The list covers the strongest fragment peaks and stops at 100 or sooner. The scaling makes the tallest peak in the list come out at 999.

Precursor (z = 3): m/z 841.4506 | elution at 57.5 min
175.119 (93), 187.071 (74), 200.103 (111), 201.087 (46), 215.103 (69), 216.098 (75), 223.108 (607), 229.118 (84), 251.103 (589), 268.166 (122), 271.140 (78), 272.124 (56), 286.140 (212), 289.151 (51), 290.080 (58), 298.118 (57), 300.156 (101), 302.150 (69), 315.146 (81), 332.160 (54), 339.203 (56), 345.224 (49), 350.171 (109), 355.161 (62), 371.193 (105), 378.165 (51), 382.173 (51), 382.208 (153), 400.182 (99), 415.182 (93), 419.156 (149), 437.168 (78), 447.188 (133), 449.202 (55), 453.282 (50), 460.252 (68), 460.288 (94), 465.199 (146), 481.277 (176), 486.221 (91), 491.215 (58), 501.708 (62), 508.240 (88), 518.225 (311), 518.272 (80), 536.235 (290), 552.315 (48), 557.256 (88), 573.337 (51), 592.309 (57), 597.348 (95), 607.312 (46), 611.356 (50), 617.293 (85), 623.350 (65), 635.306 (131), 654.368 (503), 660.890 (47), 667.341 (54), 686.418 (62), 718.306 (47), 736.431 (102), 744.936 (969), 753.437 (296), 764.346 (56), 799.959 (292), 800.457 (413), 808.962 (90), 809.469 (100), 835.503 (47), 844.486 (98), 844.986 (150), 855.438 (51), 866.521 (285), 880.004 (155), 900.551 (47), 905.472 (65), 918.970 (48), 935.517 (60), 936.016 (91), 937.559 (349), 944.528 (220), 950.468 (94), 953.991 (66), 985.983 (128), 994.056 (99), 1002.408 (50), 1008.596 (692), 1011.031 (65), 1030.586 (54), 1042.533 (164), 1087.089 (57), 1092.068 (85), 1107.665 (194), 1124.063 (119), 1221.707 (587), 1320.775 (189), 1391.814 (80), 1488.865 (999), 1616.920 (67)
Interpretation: SYVDAVEAAQPAVNVAALVGHTALR
Confidence in the match: confident
Competing matches: none
Modifications: none | Elemental formula: C111H180N32O35 | Calculated monoisotopic mass: 2521.3289 Da | Precursor error: +0.4 ppm | Bond coverage: 21 of 24 | Organism: Cupriavidus necator | Neutral mass: 2521.330 Da | Order taken from the database: S1-Y2, T22-L24
Ion assignments:
1488.865: y(15)
744.936: y(15)^2
1008.596: y(10)
223.108: a(2)
251.103: b(2)
1221.707: y(12)
654.368: y(6)
800.457: y(16)-NH3^2
937.559: y(9)
518.225: b(5)-H2O
753.437: y(7)
799.959: y(16)-H2O^2
536.235: b(5)
866.521: y(8)
944.528: y(19)^2
286.140: int VDA
1107.665: y(11)
1320.775: y(13)
481.277: int PAVNV
880.004: y(18)^2
382.208: int PAVN
844.986: y(17)^2+i
465.199: b(4)
447.188: b(4)-H2O
635.306: b(6)
268.166: int PAV
200.103: int AQ
350.171: b(3)
371.193: int AVEA
300.156: int AVE
809.469: y(16)^2+i
400.182: int EAAQ
994.056: y(20)^2
844.486: y(17)^2
597.348: y(5)
460.288: y(4)
415.182: int DAVE
175.119: y(1)
936.016: y(19)-NH3^2
808.962: y(16)^2
508.240: a(5)
617.293: b(6)-H2O
229.118: int VE
1391.814: y(14)
271.140: int AAQ
187.071: int DA
215.103: int VD
1616.920: y(16)
935.517: y(19)-H2O^2
1087.089: y(22)^2
764.346: b(7)
272.124: int EAA
449.202: int YVDA
332.160: b(3)-H2O
378.165: int YVD
611.356: y(12)^2
552.315: int PAVNVA
660.890: y(13)^2
607.312: a(6)
201.087: int EA

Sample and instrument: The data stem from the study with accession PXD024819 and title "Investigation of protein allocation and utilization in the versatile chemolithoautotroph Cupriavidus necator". The sample is from Cupriavidus necator H16. Recorded for this sample: strain: H16 (DSM 428); genome: GCA_000009285.2; material: whole cells; setting: chemostat steady state; medium: minimal medium, ammonium limitation (fructose carbon source); dilution rate: 0.25 per hour. Protease: trypsin. The instrument in this experiment was Q Exactive HF; ions were fragmented by HCD.